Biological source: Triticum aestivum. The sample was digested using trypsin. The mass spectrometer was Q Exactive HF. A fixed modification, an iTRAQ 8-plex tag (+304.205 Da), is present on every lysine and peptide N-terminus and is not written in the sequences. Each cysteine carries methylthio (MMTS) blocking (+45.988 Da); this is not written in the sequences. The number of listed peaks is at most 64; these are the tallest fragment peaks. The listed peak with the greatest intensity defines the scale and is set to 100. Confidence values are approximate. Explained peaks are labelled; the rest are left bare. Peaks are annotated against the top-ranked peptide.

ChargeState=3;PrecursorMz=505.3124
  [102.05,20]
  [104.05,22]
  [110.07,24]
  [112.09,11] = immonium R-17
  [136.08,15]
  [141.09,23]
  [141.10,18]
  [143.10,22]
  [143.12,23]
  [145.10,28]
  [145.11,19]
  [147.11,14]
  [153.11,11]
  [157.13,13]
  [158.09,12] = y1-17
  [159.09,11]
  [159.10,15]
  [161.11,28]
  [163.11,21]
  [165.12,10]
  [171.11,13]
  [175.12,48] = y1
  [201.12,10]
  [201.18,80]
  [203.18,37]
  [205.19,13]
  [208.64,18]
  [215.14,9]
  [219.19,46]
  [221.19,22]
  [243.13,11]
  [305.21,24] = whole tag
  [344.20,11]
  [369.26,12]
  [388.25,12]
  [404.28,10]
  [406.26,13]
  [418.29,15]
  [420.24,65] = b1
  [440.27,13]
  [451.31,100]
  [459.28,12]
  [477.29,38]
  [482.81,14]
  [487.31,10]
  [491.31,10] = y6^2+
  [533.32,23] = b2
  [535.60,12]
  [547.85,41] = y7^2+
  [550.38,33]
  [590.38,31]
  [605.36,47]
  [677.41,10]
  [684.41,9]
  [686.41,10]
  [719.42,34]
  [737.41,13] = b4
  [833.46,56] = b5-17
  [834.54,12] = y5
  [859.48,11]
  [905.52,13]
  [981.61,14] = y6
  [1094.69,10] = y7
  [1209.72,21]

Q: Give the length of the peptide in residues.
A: Length: 8 residues.

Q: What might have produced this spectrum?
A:
#1 N(+0.98)IFGLGKR (98%)

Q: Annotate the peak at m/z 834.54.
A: mz=834.54; ion=y5; description=the last 5 residues (GLGKR), charge 1+

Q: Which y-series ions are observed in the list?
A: y1, y5, y6 and y7.

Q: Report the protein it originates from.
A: Chloroplast inner envelope protein (LOC123122440, A0A3B5YVW2), residues 459 to 466 (other genes whose proteins hold it: 8).